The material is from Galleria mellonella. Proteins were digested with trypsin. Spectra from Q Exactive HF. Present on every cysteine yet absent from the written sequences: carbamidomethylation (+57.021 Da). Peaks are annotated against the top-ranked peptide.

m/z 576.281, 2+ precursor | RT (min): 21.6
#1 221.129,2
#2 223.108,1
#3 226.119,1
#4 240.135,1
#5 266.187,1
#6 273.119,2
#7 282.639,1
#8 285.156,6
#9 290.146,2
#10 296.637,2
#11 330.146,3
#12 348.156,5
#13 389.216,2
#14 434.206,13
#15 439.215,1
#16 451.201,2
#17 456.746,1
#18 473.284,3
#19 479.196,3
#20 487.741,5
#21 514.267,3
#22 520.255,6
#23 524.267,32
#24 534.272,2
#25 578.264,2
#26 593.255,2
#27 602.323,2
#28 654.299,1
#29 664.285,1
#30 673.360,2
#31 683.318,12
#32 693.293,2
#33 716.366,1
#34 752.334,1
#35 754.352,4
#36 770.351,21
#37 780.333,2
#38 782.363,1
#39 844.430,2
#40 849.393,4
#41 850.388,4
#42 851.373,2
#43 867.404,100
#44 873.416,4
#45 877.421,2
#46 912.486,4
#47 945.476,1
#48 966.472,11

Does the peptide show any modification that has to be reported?
No modifications to list.

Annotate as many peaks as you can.
273.119 y2-NH3 | 285.156 b3 | 290.146 y2 | 330.146 PSY-H2O internal | 348.156 PSY internal | 389.216 y3 | 434.206 y7(2+) | 479.196 PSYM internal | 520.255 y4 | 578.264 PSYMV internal | 683.318 y5 | 693.293 PSYMVD internal | 752.334 y6-H2O | 770.351 y6 | 849.393 y7-H2O | 867.404 y7 | 966.472 y8

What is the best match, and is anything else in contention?
GQVPSYMVDR 0.99

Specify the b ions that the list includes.
b3.

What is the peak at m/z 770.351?
Peak m/z 770.351 -> y6: the last 6 residues (SYMVDR), charge 1+.

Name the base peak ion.
Ion: y7. m/z: 867.404. Corresponds to the last 7 residues (PSYMVDR), charge 1+.

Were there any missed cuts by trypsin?
No site was missed.